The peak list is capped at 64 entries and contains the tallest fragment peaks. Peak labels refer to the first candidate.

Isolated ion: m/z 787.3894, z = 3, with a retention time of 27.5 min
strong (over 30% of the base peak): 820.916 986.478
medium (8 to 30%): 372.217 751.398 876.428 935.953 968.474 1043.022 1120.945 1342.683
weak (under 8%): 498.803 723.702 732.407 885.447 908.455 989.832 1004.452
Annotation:
- 1004.452: y9+
- 1342.683: y12+
- 820.916: y15++
- 935.953: y17++
- 986.478: y18++
- 1043.022: y19++
- 876.428: y16-H2O++
Ranking:
1) SSTITTEPNSPIKEEDASTPQK	90%
Modified residues: none; Elemental formula: C98H162N26O41; Calculated mass: 2359.1391 Da; Precursor error: +3.1 ppm; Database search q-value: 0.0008; Order taken from the database: S1-T3, T6-E7, P8-S10, P11-K13, E14-K22

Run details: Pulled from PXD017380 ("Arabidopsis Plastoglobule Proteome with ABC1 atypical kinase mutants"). Taxon: Arabidopsis thaliana. Experimental condition: strain: Col-0; time: 2.5 weeks growth; medium: soil, 16 hour photoperiod. Digestion: trypsin. The measurements were made on Q Exactive.